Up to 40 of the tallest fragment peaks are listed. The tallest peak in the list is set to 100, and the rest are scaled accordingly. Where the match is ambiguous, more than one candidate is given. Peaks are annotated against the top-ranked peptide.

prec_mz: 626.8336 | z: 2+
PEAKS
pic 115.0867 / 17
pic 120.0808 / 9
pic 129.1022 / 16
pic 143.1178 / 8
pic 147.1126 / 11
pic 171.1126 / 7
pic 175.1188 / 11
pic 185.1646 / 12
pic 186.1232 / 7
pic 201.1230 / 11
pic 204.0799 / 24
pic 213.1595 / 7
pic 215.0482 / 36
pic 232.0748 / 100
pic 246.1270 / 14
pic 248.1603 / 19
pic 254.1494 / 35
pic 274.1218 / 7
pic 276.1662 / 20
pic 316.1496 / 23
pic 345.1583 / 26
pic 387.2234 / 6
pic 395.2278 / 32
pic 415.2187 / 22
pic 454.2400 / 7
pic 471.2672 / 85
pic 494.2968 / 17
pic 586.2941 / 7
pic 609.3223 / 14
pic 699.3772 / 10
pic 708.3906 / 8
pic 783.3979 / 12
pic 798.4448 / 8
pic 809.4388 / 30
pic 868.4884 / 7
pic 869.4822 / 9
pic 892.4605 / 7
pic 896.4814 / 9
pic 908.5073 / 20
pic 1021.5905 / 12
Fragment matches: y1 +K (147.1126) | y2 +T (248.1603) | y3 +F (395.2278) | y4 +V (494.2968) | y5 +D (609.3223) | y6 +V (708.3906) | y7 +T (809.4388) | y8 +V (908.5073) | y9 +L (1021.5905) | b2 +AC(+57.02) (232.0748) | b3 +L (345.1583) | y1-18 (129.1022) | a2 (204.0799) | int(LV-28) (185.1646) | int(VT) (201.1230) | int(LV) (213.1595) | int(C(+57.02)L-28) (246.1270) | int(C(+57.02)L) (274.1218) | int(TVD) (316.1496) | int(VTVD) (415.2187) | Imm-F (120.0808)
Suggested sequence: AC(+57.02)LVTVDVFTK - 0.99
Elemental formula: C56H93N13O17S; Theoretical neutral mass: 1251.6533 Da; Mass error: -0.5 ppm; Matched intensity: 59%; Cleavages seen: 9 of 10

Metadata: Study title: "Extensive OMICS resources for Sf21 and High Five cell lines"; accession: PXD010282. Organisms in this study: Spodoptera frugiperda and Trichoplusia ni. The sample: strain: Sf21; material: cells; extract: tryptic peptides, high pH reversed-phase prefractionated; method: MaxQuant Andromeda peak list, HCD FTMS. The proteins were cleaved with trypsin. Processing: isotope clusters collapsed and converted to charge 1; other peaks left as measured.